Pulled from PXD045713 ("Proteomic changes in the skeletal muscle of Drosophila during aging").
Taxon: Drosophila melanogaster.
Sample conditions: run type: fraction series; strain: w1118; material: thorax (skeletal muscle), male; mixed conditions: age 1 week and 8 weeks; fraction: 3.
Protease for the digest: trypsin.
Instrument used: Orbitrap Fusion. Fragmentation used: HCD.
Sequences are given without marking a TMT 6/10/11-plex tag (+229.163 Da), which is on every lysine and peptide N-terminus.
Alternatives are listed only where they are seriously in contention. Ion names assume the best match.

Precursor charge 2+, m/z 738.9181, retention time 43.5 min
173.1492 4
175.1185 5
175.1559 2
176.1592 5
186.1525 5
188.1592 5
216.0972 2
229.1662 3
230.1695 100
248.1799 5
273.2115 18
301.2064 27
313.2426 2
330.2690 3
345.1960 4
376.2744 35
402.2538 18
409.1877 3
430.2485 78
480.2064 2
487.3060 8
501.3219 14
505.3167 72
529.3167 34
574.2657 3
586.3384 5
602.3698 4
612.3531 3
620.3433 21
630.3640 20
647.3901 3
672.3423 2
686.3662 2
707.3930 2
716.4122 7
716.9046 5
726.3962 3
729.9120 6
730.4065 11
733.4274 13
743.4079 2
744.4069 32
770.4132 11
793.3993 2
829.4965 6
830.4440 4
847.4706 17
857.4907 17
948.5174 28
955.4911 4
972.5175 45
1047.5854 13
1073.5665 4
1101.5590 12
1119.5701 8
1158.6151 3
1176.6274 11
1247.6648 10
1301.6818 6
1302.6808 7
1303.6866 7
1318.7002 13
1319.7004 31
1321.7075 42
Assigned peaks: 216.0972 -> TN internal, 230.1695 -> tag ion, 376.2744 -> y(1), 487.3060 -> y(2)-H2O, 501.3219 -> a(3), 505.3167 -> y(2), 529.3167 -> b(3), 602.3698 -> a(4), 612.3531 -> b(4)-H2O, 620.3433 -> y(3), 630.3640 -> b(4), 716.4122 -> a(5), 726.3962 -> b(5)-H2O, 729.9120 -> precursor-H2O^2, 730.4065 -> precursor-NH3^2, 733.4274 -> y(4), 744.4069 -> b(5), 829.4965 -> a(6), 830.4440 -> y(5)-NH3, 847.4706 -> y(5), 857.4907 -> b(6), 948.5174 -> y(6), 955.4911 -> b(7)-NH3, 972.5175 -> b(7), 1073.5665 -> a(8), 1101.5590 -> b(8)
Proposed sequence: GLETNLDEK
Confidence in the match: confident
Not ruled out: none
Mods: only the fixed ones | Elemental formula: C58[13C]8H111N13[15N]2O22 | Calculated monoisotopic mass: 1475.8237 Da | Precursor error: -1.4 ppm | Explained intensity: 58% | Bond coverage: 6 of 8 | Protein: Liprin-alpha, isoform E (Liprin-alpha, M9PCD4) | Location: 422-430 | Observed mass: 1475.822 Da | Residues the ladder does not order: G1-E3